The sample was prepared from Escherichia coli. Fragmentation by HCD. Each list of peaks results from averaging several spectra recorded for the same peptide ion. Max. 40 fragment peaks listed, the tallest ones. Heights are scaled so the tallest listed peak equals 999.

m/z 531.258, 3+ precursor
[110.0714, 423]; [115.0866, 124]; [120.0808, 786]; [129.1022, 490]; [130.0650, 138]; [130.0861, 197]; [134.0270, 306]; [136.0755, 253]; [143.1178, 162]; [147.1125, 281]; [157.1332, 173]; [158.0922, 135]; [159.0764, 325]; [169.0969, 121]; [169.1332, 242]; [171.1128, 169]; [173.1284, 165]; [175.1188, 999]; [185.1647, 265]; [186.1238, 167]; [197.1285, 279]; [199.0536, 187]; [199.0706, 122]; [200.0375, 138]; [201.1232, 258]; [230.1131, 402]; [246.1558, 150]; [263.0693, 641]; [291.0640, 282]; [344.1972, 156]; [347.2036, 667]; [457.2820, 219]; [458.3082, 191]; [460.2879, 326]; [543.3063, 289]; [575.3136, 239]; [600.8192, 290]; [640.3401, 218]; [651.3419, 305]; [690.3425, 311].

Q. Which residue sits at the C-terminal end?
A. It is arginine (R).

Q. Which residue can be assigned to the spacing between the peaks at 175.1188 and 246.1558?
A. Delta = 71.0370; match: alanine (A) (residue mass 71.0371).

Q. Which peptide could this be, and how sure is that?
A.
- VPVFAGDSEDDITAR [confident, 99%]

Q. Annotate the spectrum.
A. 175.1188: y1, 246.1558: y2, 347.2036: y3, 460.2879: y4, 575.3136: y5, 690.3425: y6, 197.1285: b2, 158.0922: y1-NH3, 169.1332: a2, 344.1972: internal PVF, 120.0808: immonium F

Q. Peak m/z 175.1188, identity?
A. m/z 175.1188 corresponds to y1, i.e. the last residue (R), charge 1+.

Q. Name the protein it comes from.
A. Phosphoribosylglycinamide formyltransferase (purN, P08179), residues 154 to 168.

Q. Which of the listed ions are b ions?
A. b2.

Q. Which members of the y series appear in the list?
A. y1, y2, y3, y4, y5 and y6.